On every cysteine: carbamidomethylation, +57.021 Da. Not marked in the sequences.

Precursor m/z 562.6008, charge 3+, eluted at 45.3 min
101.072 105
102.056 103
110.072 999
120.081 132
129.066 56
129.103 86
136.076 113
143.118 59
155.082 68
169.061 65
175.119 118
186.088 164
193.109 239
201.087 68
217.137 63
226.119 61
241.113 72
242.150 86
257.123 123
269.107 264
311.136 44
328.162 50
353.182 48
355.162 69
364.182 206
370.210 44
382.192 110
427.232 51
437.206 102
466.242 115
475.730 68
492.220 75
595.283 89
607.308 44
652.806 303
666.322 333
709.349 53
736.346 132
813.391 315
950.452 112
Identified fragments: [(175.119, "y1"), (466.242, "y4"), (595.283, "y5"), (666.322, "y6"), (813.391, "y7"), (950.452, "y8"), (475.730, "y8 2+"), (652.806, "y12 2+"), (709.349, "y13 2+"), (269.107, "b2"), (382.192, "b3"), (607.308, "b6"), (736.346, "b7"), (437.206, "b8 2+"), (364.182, "b3-H2O"), (241.113, "a2"), (101.072, "int GA-CO"), (129.066, "int GA"), (155.082, "int PG"), (201.087, "int AE"), (226.119, "int PGA"), (355.162, "int PGAE"), (492.220, "int PGAEH"), (102.056, "Imm-E"), (110.072, "Imm-H"), (120.081, "Imm-F"), (136.076, "Imm-Y")]
Assignment: HMLPGAEHFAEYAGR
Est. probability: 99%
Could also be: -
Modifications: none | Formula: C75H108N22O21S | Monoisotopic mass: 1684.7780 Da | Error: +1.5 ppm | Cleavages seen: 9 of 14 | Organism: Homo sapiens

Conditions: The sample material stems from Homo sapiens. Experimental condition: material: liver tissue; method: LC-MS/MS, Q Exactive HF. The fragments were produced by HCD.